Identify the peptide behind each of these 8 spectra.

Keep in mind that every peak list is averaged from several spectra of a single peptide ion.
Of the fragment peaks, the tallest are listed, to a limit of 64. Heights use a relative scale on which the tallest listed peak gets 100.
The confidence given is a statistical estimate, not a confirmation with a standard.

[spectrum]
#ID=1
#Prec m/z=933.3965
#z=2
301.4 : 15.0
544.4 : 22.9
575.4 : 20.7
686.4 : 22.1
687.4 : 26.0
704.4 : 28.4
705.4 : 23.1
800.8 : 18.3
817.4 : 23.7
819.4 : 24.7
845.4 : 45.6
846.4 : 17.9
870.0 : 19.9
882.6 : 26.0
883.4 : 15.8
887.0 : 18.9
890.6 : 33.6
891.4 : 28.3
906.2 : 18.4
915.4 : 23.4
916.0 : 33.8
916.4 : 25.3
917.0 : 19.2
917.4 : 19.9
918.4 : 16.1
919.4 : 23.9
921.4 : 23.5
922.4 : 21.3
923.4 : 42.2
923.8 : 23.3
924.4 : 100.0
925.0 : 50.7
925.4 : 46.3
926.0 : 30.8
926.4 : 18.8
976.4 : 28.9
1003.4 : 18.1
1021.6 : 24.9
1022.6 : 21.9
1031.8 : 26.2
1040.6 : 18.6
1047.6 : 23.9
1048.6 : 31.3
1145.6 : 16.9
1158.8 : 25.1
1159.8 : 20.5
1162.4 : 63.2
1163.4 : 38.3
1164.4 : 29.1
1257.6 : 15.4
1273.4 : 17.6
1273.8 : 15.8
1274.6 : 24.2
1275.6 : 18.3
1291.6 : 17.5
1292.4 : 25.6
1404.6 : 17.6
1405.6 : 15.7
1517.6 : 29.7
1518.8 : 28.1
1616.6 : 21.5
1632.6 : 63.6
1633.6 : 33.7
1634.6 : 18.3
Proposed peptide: [Acetyl]-SNGYEDHMADELIDSK (0.99)
Mods: acetylation on the N-terminus; Calculated monoisotopic mass: 1864.7785 Da; Intensity explained: 47%
Peaks accounted for:
* 575.4 = y5
* 686.4 = y6-H2O
* 687.4 = y6-NH3
* 704.4 = y6
* 817.4 = a7
* 819.4 = y7
* 845.4 = b7
* 846.4 = b7 M+1
* 890.6 = y8
* 924.4 = parent-H2O++
* 976.4 = b8
* 1021.6 = y9
* 1047.6 = b9
* 1158.8 = y10
* 1159.8 = y10 M+1
* 1162.4 = b10
* 1163.4 = b10 M+1
* 1273.8 = y11
* 1274.6 = b11-NH3
* 1275.6 = b11-NH3 M+1
* 1291.6 = b11
* 1404.6 = b12
* 1405.6 = b12 M+1
* 1517.6 = b13
* 1632.6 = b14
* 1633.6 = b14 M+1

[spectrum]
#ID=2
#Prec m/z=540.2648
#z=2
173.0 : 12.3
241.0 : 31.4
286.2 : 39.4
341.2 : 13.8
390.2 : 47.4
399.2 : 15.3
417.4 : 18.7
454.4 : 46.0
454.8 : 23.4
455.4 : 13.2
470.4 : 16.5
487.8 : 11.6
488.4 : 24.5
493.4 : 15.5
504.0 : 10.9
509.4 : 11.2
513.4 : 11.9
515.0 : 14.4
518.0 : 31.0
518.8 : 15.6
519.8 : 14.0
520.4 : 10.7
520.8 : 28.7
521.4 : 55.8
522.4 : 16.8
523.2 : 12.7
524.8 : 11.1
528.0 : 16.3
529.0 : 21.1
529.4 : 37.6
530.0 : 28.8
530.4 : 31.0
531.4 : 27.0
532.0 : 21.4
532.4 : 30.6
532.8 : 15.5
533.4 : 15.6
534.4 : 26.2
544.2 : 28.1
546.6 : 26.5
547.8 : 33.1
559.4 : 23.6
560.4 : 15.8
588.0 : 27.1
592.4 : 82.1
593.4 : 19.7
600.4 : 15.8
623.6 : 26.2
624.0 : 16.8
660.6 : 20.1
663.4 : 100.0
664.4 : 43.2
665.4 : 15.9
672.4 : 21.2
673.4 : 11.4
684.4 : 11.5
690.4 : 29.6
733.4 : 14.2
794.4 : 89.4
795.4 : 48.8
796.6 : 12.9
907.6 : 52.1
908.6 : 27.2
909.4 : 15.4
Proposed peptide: TAIMAAMNEK (0.99)
Mods: none; Calculated monoisotopic mass: 1078.5151 Da; Intensity explained: 50%
Peaks accounted for:
* 173.0 = b2
* 286.2 = b3
* 390.2 = y3
* 399.2 = b4-H2O
* 417.4 = b4
* 454.4 = y8++
* 470.4 = b5-H2O
* 488.4 = b5
* 521.4 = y4
* 522.4 = y4 M+1
* 559.4 = b6
* 592.4 = y5
* 593.4 = y5 M+1
* 663.4 = y6
* 664.4 = y6 M+1
* 672.4 = b7-H2O
* 673.4 = b7-H2O M+1
* 690.4 = b7
* 794.4 = y7
* 795.4 = y7 M+1
* 907.6 = y8
* 908.6 = y8 M+1

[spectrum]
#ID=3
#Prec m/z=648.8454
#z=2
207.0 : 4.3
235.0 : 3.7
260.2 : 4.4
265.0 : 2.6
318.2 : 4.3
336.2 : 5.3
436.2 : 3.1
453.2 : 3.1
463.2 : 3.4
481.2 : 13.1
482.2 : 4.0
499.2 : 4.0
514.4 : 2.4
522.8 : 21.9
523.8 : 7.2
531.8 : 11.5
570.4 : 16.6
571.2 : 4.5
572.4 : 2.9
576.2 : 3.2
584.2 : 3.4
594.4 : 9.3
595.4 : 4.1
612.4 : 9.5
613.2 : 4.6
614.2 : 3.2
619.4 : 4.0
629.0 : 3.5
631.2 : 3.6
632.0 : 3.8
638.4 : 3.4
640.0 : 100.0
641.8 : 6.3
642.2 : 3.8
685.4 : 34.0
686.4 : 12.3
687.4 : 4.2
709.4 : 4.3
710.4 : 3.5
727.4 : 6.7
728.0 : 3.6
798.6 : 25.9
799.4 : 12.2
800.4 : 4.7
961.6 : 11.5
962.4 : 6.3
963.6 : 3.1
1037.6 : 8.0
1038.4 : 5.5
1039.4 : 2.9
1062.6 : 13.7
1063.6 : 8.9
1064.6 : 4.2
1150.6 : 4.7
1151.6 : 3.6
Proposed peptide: SFTYIDPNVLK (0.99)
Mods: none; Calculated monoisotopic mass: 1295.6762 Da; Intensity explained: 77%
Peaks accounted for:
* 260.2 = y2
* 318.2 = b3-H2O
* 336.2 = b3
* 481.2 = b4-H2O
* 499.2 = b4
* 522.8 = y9-H2O++
* 531.8 = y9++
* 570.4 = y5
* 594.4 = b5-H2O
* 595.4 = b5-H2O M+1
* 612.4 = b5
* 640.0 = parent-H2O++
* 685.4 = y6
* 686.4 = y6 M+1
* 709.4 = b6-H2O
* 727.4 = b6
* 798.6 = y7
* 799.4 = y7 M+1
* 961.6 = y8
* 962.4 = y8 M+1
* 1037.6 = b9
* 1038.4 = b9 M+1
* 1062.6 = y9
* 1063.6 = y9 M+1
* 1150.6 = b10
* 1151.6 = b10 M+1

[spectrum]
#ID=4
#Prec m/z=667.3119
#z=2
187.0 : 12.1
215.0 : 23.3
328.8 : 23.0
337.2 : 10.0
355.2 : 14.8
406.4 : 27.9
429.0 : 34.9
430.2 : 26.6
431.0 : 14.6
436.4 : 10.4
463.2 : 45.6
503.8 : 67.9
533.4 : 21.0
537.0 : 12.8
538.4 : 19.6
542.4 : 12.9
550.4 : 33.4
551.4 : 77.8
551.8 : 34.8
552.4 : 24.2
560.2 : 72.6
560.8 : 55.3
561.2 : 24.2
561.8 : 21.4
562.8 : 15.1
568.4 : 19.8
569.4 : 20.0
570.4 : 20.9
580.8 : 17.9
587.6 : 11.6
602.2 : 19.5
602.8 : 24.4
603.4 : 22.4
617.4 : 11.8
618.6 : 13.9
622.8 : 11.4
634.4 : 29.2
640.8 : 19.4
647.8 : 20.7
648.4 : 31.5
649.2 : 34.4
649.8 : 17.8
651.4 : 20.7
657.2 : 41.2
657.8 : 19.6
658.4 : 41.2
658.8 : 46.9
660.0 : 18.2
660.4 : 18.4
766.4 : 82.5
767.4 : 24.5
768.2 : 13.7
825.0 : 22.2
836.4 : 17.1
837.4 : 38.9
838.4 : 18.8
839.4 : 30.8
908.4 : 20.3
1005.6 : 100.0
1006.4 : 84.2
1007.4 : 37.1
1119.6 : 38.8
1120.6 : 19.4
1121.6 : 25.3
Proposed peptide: TLNPAATDSQC[Carbamidomethyl]R (0.99)
Mods: carbamidomethylation on C11; Calculated monoisotopic mass: 1332.6092 Da; Intensity explained: 31%
Peaks accounted for:
* 215.0 = b2
* 463.2 = y3
* 550.4 = y4
* 560.2 = y10++
* 568.4 = b6
* 651.4 = b7-H2O
* 658.8 = parent-H2O++
* 766.4 = y6
* 837.4 = y7
* 838.4 = y7 M+1
* 908.4 = y8
* 1005.6 = y9
* 1119.6 = y10
* 1120.6 = y10 M+1

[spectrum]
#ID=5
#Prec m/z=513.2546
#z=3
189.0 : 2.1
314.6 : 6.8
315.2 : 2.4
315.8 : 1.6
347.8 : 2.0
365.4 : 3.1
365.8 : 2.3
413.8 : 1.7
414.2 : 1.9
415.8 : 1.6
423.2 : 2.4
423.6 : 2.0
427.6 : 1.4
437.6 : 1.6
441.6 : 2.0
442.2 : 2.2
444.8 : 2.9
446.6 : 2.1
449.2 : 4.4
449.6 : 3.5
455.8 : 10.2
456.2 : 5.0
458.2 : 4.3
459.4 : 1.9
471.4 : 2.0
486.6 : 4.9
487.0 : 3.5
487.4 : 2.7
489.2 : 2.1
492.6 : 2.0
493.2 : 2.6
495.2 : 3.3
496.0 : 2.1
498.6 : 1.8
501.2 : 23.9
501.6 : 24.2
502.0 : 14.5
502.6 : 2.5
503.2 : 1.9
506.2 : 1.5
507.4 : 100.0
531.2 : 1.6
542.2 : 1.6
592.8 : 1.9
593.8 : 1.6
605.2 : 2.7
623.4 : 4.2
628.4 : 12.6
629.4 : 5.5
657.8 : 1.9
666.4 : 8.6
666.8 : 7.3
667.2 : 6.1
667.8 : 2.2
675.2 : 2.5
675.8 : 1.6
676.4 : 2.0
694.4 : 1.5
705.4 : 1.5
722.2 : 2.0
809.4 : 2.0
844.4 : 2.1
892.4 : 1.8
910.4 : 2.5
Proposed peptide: TSFTSVADTPENLR (0.99)
Mods: none; Calculated monoisotopic mass: 1536.7420 Da; Intensity explained: 45%
Peaks accounted for:
* 189.0 = b2
* 455.8 = b9++
* 458.2 = y8++
* 507.4 = parent-H2O+++
* 605.2 = b6-H2O
* 623.4 = b6
* 628.4 = y5
* 629.4 = y5 M+1
* 666.4 = y12-H2O++ or a7
* 844.4 = y7
* 910.4 = b9

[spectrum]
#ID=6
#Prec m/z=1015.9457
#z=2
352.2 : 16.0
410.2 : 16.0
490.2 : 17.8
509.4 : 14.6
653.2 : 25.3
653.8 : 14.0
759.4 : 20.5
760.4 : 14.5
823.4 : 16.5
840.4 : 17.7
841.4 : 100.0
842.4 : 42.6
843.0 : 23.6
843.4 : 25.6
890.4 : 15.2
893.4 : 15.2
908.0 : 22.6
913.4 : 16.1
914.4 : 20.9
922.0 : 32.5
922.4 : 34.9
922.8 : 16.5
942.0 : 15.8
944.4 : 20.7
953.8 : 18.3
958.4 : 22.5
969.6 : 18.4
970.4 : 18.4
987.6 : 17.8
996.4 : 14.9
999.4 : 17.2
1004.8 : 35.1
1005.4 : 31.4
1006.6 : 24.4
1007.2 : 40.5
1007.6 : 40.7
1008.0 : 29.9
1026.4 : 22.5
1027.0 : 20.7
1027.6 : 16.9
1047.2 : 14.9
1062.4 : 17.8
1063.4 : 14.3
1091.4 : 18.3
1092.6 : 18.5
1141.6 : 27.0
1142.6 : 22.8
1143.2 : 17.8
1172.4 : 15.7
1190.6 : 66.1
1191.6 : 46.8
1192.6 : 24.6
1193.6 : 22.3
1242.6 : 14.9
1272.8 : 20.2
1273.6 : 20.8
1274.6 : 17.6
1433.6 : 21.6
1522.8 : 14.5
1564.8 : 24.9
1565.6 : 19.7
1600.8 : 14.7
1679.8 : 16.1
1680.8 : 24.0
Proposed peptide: VFFDSYMDGKPNYDYGL (0.99)
Mods: none; Calculated monoisotopic mass: 2029.8768 Da; Intensity explained: 44%
Peaks accounted for:
* 352.2 = y3
* 509.4 = b4
* 759.4 = b6
* 823.4 = y7-H2O
* 840.4 = b14++
* 841.4 = y7
* 842.4 = y7 M+1
* 890.4 = b7
* 922.0 = b15++
* 969.6 = y8
* 1005.4 = b8
* 1006.6 = b8 M+1
* 1007.2 = parent-H2O++
* 1026.4 = y9
* 1062.4 = b9
* 1063.4 = b9 M+1
* 1141.6 = y10
* 1142.6 = y10 M+1
* 1190.6 = b10
* 1191.6 = b10 M+1
* 1522.8 = y13
* 1564.8 = b13
* 1679.8 = b14

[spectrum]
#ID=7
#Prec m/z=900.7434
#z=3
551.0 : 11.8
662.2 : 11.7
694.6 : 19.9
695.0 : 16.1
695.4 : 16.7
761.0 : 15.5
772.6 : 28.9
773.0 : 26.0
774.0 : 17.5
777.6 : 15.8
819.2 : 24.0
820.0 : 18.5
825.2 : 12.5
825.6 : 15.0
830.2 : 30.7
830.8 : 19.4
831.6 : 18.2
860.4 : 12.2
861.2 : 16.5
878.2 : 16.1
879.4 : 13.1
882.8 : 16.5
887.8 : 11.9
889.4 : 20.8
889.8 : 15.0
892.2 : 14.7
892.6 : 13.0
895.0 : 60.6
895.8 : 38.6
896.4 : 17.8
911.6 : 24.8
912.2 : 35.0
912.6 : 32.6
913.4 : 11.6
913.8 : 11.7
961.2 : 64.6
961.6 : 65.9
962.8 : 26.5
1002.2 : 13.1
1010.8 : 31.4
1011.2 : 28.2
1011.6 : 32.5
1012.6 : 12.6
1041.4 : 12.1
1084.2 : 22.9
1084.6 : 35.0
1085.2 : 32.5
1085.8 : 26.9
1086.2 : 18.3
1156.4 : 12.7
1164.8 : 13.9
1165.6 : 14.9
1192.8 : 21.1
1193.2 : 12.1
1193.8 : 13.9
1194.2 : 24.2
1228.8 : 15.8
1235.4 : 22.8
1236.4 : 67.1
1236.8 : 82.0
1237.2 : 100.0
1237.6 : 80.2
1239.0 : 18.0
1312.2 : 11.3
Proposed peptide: VESGC[Carbamidomethyl]FVVYDRPNFMGNQFFMR (0.90)
Mods: carbamidomethylation on C5; Calculated monoisotopic mass: 2699.2083 Da; Intensity explained: 28%
Peaks accounted for:
* 662.2 = b6-H2O
* 695.0 = y11++
* 773.0 = y12++
* 830.2 = y13++
* 860.4 = b8-H2O
* 895.0 = parent-H2O+++
* 912.2 = y14++
* 961.6 = y15++
* 1010.8 = y16++
* 1041.4 = b9
* 1084.6 = y17++
* 1156.4 = b10
* 1164.8 = y18++
* 1193.2 = y19++
* 1236.8 = y20++

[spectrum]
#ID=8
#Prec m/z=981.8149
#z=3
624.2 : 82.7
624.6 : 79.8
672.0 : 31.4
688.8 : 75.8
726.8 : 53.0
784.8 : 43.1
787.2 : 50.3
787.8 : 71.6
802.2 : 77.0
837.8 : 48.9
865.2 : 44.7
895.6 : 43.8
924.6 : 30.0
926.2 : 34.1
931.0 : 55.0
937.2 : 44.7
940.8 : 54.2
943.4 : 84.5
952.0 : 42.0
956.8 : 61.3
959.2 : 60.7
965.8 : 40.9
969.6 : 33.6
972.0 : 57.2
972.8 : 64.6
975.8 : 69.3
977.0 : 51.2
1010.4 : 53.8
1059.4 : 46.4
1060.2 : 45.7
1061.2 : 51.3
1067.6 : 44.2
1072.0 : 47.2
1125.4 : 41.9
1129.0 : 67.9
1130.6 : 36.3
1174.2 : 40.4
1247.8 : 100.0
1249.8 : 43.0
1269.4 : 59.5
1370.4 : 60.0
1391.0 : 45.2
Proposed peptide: YC[Carbamidomethyl]VYTDPC[Carbamidomethyl]PITVVQPLLNM[Oxidation]AASSLSK (0.90)
Mods: carbamidomethylation on C2, carbamidomethylation on C8 and oxidation on M19; Calculated monoisotopic mass: 2942.4228 Da; Intensity explained: 45%
Peaks accounted for:
* 688.8 = y13++
* 784.8 = b13++
* 787.8 = y15++
* 802.2 = b6
* 837.8 = y16++
* 924.6 = y9
* 943.4 = y18++
* 975.8 = parent-H2O+++
* 1010.4 = b17++
* 1059.4 = b8
* 1067.6 = b18++
* 1072.0 = y20++
* 1129.0 = y21++
* 1247.8 = y12
* 1269.4 = b10
* 1370.4 = b11
* 1391.0 = y25++

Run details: The sample under study is from Danio rerio. Frag. method: CID. Expect fragment mass errors of up to 0.5 m/z.